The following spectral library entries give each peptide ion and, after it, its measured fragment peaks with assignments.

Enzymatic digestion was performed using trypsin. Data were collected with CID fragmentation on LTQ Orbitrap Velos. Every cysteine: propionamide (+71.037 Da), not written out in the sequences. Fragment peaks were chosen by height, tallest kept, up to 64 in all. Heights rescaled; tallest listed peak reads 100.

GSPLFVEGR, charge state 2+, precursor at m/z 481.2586
221.1166;1,
232.0795;2,
327.2047;3,
355.1710;6,
361.1876;4 <y3>,
409.2349;100 <y7^2+>,
460.2624;12 <y4>,
463.3585;2,
472.2371;21 <precursor-18^2+>,
502.2596;8 <b5>,
583.2906;1,
596.5934;10,
597.3607;3,
601.3696;4,
607.3349;14 <y5>,
608.4611;1,
664.1066;1,
720.5409;2,
730.3715;3 <b7>,
733.4135;2,
778.5768;2,
815.4041;1,
817.4679;4 <y7>
Probability: 0.99

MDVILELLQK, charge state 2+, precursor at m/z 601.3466
201.1772;2,
219.0752;3 <a2>,
247.0063;14,
257.1857;2,
258.1226;4,
275.2471;4,
318.2112;2,
328.1110;4,
346.1349;34 <b3>,
347.2782;2,
370.3171;1,
388.2490;13 <y3>,
413.1339;5,
414.2969;1,
431.1949;14,
432.2441;1,
441.1845;7,
442.2224;2,
459.1816;28,
460.2712;3,
478.3035;4 <y8^2+>,
478.9694;2,
483.3697;3,
484.4614;2,
501.3410;17 <y4>,
502.3947;3,
526.9633;2,
544.3144;6,
554.4083;2,
570.3655;3,
571.4100;2,
572.3475;24,
573.4182;4,
577.3785;1,
583.5598;2,
584.3135;2,
588.3821;1,
592.4947;8,
612.4865;1,
613.3576;2 <y5-17>,
630.4323;51,
631.4659;9,
673.4922;1,
683.3079;3,
701.3559;15 <b6>,
702.4573;3,
725.4941;2,
726.4804;3,
743.4837;100 <y6>,
796.4919;3,
813.4902;1,
814.4828;16,
815.5142;3,
839.6787;2,
856.5449;56 <y7>,
909.5339;1 <b8-18>,
927.5322;21 <b8>,
928.6136;5,
938.6684;2,
955.6296;27 <y8>,
1055.4685;16,
1056.5946;6,
1070.6473;9 <y9>,
1071.7308;3
Probability: 0.99